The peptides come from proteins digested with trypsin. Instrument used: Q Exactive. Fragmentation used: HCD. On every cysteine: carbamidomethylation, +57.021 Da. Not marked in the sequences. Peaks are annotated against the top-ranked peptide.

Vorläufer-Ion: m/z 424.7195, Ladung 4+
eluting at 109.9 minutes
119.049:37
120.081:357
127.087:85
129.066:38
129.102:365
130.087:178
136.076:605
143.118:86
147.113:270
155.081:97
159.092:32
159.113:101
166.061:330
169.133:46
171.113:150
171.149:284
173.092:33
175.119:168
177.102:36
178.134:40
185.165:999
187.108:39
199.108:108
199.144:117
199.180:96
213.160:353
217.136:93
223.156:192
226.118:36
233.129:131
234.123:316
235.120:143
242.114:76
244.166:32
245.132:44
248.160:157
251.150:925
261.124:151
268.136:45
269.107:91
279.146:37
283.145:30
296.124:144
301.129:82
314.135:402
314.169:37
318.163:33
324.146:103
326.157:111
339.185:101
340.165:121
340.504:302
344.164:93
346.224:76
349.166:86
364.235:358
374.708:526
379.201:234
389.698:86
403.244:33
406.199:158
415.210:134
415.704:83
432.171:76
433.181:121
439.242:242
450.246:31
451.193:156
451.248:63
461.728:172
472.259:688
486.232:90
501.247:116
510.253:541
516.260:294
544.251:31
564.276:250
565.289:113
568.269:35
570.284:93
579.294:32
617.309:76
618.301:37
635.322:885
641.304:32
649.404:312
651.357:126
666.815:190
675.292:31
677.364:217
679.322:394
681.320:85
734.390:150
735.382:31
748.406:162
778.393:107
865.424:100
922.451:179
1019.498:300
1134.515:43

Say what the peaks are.
129.102: y1-H2O
130.087: y1-NH3
136.076: immonium Y
147.113: y1
199.180: a2
242.114: int. PGS
248.160: y2
296.124: int. PTD-H2O
314.135: int. PTD
339.185: b6^2
340.165: y5^2
340.504: y9^3
346.224: b3-H2O
364.235: b3
379.201: y3
389.698: y6^2
432.171: int. YHM
451.193: int. HPTD
461.728: y8^2
501.247: y9-H2O^2
510.253: y9^2
516.260: y4
641.304: int. PGSVYH
666.815: y12^2
677.364: b6
679.322: y5
778.393: y6
865.424: y7
922.451: y8
1019.498: y9
1134.515: y10

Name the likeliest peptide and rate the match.
ILHPTDPGSVYHMTK
ID confidence: high, 95%

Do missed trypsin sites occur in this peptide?
None were missed.

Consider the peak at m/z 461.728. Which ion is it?
You are looking at y8^2 at m/z 461.728, which corresponds to the last 8 residues (GSVYHMTK), charge 2+.

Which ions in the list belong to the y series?
y1, y2, y3, y4, y5, y6, y7, y8, y9, y10 and y12.